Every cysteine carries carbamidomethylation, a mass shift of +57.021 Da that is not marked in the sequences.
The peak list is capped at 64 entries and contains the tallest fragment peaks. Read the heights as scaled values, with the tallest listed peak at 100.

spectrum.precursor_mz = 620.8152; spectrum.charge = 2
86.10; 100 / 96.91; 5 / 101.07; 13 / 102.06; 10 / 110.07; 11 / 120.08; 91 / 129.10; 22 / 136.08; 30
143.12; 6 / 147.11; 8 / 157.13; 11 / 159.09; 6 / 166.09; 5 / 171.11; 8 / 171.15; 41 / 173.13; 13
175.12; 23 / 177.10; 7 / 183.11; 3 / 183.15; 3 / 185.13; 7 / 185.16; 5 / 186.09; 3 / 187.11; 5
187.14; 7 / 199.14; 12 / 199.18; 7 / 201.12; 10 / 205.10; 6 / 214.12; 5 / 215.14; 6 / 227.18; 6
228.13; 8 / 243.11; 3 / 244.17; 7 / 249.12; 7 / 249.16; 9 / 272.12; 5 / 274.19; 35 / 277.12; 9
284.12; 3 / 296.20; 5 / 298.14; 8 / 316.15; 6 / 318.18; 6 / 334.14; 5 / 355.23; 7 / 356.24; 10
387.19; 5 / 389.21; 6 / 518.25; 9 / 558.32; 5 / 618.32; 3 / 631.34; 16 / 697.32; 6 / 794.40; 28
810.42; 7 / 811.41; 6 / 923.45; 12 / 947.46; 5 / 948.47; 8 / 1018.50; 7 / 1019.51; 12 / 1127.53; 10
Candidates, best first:
1. LGFEYLEDVR (confident)
Modifications: none
Chemical formula: C57H85N13O18
Mass error: +1.8 ppm
Share of listed intensity explained: 55%
Bond coverage: 9 of 9
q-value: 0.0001
Order not fixed by the main ion series: none
Assignments: 86.10 [imm. L/I] | 120.08 [imm. F] | 274.19 [y2] | 136.08 [imm. Y] | 794.40 [y6] | 175.12 [y1] | 631.34 [y5] | 923.45 [y7] | 102.06 [imm. E] | 1127.53 [y9] | 277.12 [int. FE] | 518.25 [y4] | 171.11 [b2] | 249.12 [int. FE-CO] | 177.10 [int. GF-CO] | 143.12 [a2] | 205.10 [int. GF] | 389.21 [y3] | 318.18 [b3] | 334.14 [int. GFE]

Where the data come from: Proteins were digested with trypsin. Instrument: Q Exactive, HCD.